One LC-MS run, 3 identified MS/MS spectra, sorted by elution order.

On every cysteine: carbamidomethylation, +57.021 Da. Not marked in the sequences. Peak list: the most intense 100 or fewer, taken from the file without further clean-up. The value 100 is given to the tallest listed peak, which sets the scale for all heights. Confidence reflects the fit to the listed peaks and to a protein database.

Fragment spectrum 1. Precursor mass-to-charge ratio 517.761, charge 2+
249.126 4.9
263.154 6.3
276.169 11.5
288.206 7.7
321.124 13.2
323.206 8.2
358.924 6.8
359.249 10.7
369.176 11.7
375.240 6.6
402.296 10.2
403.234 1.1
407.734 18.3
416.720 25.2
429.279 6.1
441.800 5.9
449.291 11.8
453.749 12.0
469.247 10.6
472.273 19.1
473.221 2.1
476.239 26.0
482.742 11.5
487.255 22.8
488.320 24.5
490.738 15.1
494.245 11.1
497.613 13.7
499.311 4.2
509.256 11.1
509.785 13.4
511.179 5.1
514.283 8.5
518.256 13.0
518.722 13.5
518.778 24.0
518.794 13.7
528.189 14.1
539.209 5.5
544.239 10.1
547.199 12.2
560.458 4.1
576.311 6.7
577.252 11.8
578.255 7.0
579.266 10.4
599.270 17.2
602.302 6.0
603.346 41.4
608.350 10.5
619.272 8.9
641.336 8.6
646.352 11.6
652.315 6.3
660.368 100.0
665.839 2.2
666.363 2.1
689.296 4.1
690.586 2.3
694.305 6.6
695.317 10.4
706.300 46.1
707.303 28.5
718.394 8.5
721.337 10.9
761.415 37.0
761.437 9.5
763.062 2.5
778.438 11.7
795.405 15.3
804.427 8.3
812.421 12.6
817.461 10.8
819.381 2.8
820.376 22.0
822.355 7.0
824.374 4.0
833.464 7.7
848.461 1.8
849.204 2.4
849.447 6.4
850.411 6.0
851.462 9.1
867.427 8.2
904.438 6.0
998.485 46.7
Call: [+42.0106]-GSSTGDLVTR (prob. 99%)
Cleavages seen: 6 of 9
Fragment assignments: 276.169: y2; 375.240: y3; 488.320: y4; 603.346: y5; 660.368: y6; 761.415: y7; 547.199: b6

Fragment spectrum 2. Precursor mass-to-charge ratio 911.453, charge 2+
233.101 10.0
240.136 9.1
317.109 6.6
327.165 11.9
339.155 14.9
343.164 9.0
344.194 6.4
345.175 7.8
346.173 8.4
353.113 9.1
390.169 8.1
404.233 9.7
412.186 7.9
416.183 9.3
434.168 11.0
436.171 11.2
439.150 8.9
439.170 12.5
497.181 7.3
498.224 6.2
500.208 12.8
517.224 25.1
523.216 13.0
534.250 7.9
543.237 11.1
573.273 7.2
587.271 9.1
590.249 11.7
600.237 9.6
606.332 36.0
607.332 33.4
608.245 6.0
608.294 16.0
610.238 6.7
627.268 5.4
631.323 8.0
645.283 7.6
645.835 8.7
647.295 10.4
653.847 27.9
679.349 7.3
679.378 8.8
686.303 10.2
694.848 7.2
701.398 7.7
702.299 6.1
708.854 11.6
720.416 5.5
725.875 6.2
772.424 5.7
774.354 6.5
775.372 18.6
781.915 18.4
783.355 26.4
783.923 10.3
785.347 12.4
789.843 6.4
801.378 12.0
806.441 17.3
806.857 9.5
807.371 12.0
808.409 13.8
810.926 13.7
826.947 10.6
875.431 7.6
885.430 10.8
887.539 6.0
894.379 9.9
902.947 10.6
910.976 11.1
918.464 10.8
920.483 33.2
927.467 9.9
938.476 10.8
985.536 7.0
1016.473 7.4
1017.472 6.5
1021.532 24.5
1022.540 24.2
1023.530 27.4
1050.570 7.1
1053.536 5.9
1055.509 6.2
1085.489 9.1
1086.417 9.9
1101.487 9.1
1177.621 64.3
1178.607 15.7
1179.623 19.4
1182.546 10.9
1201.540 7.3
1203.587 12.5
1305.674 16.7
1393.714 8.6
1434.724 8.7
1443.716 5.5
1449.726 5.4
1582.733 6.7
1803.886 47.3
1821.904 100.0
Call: DSGIGSQGVTNSINLMTK (prob. 99%)
Cleavages seen: 10 of 17
Fragment assignments: 606.332: y5; 806.441: y7; 920.483: y8; 1021.532: y9; 1177.621: y11; 1305.674: y12; 1449.726: y14; 781.915: y15++; 517.224: b6; 645.283: b7; 702.299: b8; 801.378: b9; 1016.473: b11; 1443.716: b15; 701.398: y6-H2O; 412.186: b5-H2O; 627.268: b7-H2O; 783.355: b9-H2O; 1085.489: b12-H2O; 902.947: p-NH3++; 1821.904: p; 1017.472: b11 isotope; 1022.540: y9 isotope

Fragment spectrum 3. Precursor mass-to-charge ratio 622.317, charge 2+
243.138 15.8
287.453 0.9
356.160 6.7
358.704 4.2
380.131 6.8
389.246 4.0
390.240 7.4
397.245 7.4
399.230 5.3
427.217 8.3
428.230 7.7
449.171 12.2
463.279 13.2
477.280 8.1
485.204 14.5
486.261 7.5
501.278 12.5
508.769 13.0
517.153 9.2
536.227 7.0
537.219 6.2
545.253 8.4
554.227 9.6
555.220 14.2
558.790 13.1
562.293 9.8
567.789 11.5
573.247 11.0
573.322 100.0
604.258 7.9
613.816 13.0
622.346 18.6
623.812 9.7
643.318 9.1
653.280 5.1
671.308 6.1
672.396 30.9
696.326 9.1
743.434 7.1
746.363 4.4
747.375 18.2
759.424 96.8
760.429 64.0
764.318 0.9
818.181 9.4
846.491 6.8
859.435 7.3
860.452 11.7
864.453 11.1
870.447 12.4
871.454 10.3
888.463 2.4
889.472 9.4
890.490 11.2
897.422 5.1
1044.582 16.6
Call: [-17.0265]-QMLESVPSIEK (prob. 99%)
Cleavages seen: 5 of 10
Fragment assignments: 573.322: y5; 672.396: y6; 759.424: y7; 888.463: y8; 501.278: y9++; 356.160: b3; 485.204: b4; 671.308: b6; 870.447: y8-H2O; 554.227: b5-H2O; 555.220: b5-NH3; 397.245: VPSI internal; 427.217: PSIE internal; 760.429: y7 isotope; 871.454: y8-H2O isotope

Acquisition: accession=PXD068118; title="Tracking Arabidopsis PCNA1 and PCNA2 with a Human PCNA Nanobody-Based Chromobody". The sample analysed here came from Arabidopsis thaliana. Sample details: material: flower buds; treatment: pull-down with RFP-Trap; extract: formaldehyde cross-linked RFP-Trap immunoprecipitate. Peptides were produced with trypsin as the protease. Instrument | timsTOF Pro 2.